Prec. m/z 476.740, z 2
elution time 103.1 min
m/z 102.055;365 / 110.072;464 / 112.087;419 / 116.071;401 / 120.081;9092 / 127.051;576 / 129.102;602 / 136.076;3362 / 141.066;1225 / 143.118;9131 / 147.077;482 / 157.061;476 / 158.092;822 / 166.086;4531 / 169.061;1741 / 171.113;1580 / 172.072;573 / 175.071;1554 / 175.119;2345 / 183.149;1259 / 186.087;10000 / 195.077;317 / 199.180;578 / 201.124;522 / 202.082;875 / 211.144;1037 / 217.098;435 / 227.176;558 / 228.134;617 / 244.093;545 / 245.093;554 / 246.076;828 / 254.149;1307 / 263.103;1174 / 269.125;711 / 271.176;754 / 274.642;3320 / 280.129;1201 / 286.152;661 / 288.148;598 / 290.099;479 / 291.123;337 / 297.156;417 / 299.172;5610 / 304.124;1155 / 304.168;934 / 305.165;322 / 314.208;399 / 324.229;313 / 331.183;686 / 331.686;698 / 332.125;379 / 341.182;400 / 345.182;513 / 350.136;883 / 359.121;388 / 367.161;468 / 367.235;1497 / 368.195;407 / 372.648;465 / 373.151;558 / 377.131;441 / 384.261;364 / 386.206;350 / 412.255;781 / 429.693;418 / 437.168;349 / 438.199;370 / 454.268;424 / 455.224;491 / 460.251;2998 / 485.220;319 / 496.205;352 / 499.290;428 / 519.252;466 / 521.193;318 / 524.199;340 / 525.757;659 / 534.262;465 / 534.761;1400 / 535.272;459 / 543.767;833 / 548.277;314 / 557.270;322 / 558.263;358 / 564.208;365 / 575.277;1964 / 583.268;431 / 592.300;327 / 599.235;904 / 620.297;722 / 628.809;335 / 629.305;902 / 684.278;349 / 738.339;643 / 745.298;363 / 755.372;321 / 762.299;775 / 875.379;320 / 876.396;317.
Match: ANLLSSSNF
Certainty: 99%
Modified residues: none; Formula: C41H65N11O15; Share of listed intensity explained: 36%; Bonds covered: 7 of 8; Protein match: Cytochrome b-c1 complex subunit 1, mitochondrial (COR1, P07256); Residues: 129-137; Measured neutral mass: 951.465 Da; Termini: one end was not made by the enzyme; Residues whose order the peaks leave open: A1-N2
Peak annotations: 120.081 imm(F), 158.092 a2, 166.086 y1, 169.061 b2-NH3, 186.087 b2, 263.103 y2-NH3, 271.176 a3, 280.129 y2, 299.172 b3, 314.208 internal LLS, 350.136 y3-NH3, 367.161 y3, 384.261 a4, 412.255 b4, 437.168 y4-NH3, 499.290 b5, 524.199 y5-NH3

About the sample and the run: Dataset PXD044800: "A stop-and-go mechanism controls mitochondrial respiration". The analysed material came from Saccharomyces cerevisiae. The sample: material: mitochondria. Enzyme: trypsin. MS instrument: Orbitrap Exploris 480.